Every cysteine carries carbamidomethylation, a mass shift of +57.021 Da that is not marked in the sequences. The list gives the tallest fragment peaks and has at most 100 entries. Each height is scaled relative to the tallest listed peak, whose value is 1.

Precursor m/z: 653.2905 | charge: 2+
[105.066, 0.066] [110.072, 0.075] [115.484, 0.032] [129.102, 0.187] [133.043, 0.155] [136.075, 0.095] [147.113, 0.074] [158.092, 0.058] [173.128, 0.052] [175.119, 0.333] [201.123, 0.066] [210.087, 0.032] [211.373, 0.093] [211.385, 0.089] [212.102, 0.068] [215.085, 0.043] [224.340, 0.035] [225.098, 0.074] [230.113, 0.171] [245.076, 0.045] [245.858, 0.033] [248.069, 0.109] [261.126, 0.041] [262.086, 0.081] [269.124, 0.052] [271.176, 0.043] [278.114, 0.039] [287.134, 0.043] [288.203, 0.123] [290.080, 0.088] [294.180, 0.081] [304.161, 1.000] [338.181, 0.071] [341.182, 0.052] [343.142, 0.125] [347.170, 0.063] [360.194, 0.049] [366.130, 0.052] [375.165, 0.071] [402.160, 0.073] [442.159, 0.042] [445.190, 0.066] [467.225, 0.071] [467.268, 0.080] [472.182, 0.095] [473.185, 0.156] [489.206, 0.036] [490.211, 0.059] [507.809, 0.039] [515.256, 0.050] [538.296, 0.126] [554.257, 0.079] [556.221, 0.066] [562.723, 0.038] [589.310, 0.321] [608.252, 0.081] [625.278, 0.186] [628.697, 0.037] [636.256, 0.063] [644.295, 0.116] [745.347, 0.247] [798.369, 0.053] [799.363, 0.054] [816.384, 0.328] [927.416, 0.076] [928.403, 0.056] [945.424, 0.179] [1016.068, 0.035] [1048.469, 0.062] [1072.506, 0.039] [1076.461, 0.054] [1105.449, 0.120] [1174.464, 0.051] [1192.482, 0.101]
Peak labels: 133.043: immonium C(cam) | 173.128: a2 | 201.123: b2 | 212.102: y2-H2O | 230.113: y2 | 343.142: b3-H2O | 472.182: b4-H2O | 515.256: y4 | 644.295: y5 | 745.347: y6 | 798.369: y7-H2O | 799.363: y7-NH3 | 816.384: y7 | 927.416: y8-H2O | 928.403: y8-NH3 | 945.424: y8 | 1048.469: a9 | 1076.461: b9 | 1105.449: y9 | 1174.464: y10-H2O | 1192.482: y10
Top hit: LSCEATEREPN
Certainty: 0.99
Alternative assignments: none in contention
PTMs: only the fixed ones
Precursor mass error: -0.2 ppm
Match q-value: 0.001
Source protein: Fascin (LOC116297236, A0A6P8I187)
Protein positions: 69-79
Residues the ladder does not order: R8-E9, P10-N11

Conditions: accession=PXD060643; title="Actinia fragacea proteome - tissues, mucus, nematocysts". The analysed material came from Actinia fragacea. SDT lysis with sonication (tissues homogenised), FASP with trypsin digestion, C18 desalting; nano-LC-MS/MS on PepMap C18 column, Q Exactive HF, positive mode, data-dependent top-15 acquisition. Sample details: material: nematocysts; extract: SDT buffer protein extract, trypsin digest. For digestion, trypsin was used. The spectra were recorded on Q Exactive HF.